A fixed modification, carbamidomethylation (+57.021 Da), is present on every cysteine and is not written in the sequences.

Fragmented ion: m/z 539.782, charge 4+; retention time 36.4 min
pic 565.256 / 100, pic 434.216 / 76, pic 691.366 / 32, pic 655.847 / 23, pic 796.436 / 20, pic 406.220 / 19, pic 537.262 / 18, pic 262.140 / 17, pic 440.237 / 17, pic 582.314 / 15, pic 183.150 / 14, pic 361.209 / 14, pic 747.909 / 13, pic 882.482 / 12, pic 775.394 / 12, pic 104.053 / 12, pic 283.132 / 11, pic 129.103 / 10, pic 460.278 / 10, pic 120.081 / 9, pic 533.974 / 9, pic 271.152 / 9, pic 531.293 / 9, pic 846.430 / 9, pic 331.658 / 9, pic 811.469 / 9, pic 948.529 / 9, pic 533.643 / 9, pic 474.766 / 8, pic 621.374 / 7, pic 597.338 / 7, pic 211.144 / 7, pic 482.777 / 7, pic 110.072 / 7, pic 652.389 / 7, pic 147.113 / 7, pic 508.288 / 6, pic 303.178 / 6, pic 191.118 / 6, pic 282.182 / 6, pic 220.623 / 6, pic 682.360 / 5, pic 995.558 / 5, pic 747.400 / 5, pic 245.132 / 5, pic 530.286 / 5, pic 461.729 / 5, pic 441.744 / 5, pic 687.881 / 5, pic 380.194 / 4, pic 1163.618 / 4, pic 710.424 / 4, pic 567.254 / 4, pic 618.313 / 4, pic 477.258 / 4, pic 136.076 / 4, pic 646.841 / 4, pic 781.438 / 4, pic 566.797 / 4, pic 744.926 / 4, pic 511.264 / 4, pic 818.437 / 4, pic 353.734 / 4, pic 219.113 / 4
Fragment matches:
y1 +K: 147.113
y2 +D: 262.140
y3 +V: 361.209
y4 +V: 460.278
y5 +H: 597.338
y6 +I: 710.424
y7 +T: 811.469
y8 +H: 948.529
y8^2: 474.766
y10 +SQ: 1163.618
y10^2: 582.314
y11^2 +F: 655.847
y12^2 +A: 691.366
y13^2 +L: 747.909
y14^2 +P: 796.436
y14^3: 531.293
b2 +RN: 271.152
b3 +Y: 434.216
b4 +M: 565.256
b4^2: 283.132
b5^2 +P: 331.658
b6 +L: 775.394
b7 +A: 846.430
y1-H2O: 129.103
y9-NH3^2: 530.286
y11-H2O^2: 646.841
y12-H2O^2: 682.360
a3: 406.220
a4: 537.262
a6: 747.400
a7: 818.437
internal-PL-CO: 183.150
internal-AF-CO: 191.118
internal-PL: 211.144
internal-AF: 219.113
internal-PLA: 282.182
Imm-M: 104.053
Imm-H: 110.072
Imm-F: 120.081
Imm-Y: 136.076
Proposed peptide: RNYMPLAFSQHTIHVVDK (confident, 99%)
Matched intensity: 79% | Bonds covered: 15 of 17 | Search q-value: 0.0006

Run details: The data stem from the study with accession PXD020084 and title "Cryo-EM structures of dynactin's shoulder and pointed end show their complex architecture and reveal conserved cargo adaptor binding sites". Sample species: Homo sapiens. Structural study of the dynactin complex combining cryo-EM with crosslinking mass spectrometry to build models of the shoulder and pointed end. Purified dynactin was crosslinked with BS3, digested, and crosslinked peptides were enriched by strong cation exchange and size exclusion chromatography fractionation before LC-MS/MS; crosslinks support subunit assignment. Recorded for this sample: run type: fraction series; material: purified dynactin complex from brain; treatment: BS3 crosslinking; dose: 1.5 mM BS3; time: 2 hours crosslinking at 4 °C; extract: strong cation exchange crosslink enrichment; fraction: SCX fractions 24-27. Digestion was done with trypsin. Tandem mass spectra were obtained on Orbitrap Fusion Lumos.